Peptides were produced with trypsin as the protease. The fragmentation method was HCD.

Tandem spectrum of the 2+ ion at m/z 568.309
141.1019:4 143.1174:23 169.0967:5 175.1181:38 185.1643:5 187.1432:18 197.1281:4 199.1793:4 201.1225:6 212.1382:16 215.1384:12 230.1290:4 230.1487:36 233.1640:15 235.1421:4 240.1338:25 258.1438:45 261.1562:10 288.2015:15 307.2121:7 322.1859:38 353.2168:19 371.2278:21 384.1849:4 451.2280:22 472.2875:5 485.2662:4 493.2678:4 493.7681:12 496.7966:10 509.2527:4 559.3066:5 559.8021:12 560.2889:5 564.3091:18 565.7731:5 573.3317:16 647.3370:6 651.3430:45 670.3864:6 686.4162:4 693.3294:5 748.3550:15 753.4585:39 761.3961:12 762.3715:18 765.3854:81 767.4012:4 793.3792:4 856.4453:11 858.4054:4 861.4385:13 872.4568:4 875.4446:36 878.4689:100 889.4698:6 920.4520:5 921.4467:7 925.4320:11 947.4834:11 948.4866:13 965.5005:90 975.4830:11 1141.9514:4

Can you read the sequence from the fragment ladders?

With a charge of 2+, the precursor at m/z 568.309 amounts to 1134.603 Da as a neutral molecule.

Take water plus a proton (19.018) as the start and read the y series from the C-terminus:
y1 175.1181: +156.1003 = R
y2 322.1859: +147.0678 = F
y3 451.2280: +129.0421 = E
y4 564.3091: +113.0811 = L/I
y5 651.3430: +87.0339 = S
y6 765.3854: +114.0424 = N
y7 878.4689: +113.0835 = L/I
y8 965.5005: +87.0316 = S
Interval from the last y ion to the full peptide (MH+): 170.11 = a gap, perhaps A + V, or G + L/I

From the N-terminus, the b series, with one proton (1.007) as its origin:
b2 258.1438: +257.1365 = a gap, perhaps E + K, or R + T
b3 371.2278: +113.0840 = L/I
b4 485.2662: +114.0384 = N

That gives [gap 170.11]SLNSLEFR; these steps do not settle the rest. L is written for L/I.

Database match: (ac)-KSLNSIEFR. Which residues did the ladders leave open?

170.11 Da is (ac)-K, whose residues add up to 170.106.
The whole peptide comes to 1134.603 Da, against 1134.603 measured.

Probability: 98%
Marked peaks: a1+ = 143.12; y1+ = 175.12; internal-SL = 201.12; a2+ = 230.15; b2-H2O+ = 240.13; b2+ = 258.14; y2+ = 322.19; b3-H2O+ = 353.22; b3+ = 371.23; y3+ = 451.23; b4+ = 485.27; parent-H2O++ = 559.31; y4+ = 564.31; y5+ = 651.34; y6-NH3+ = 748.36; y6+ = 765.39; y7-NH3+ = 861.44; y7+ = 878.47; y8-H2O+ = 947.48; y8-H2O+ M+1 = 948.49; y8+ = 965.50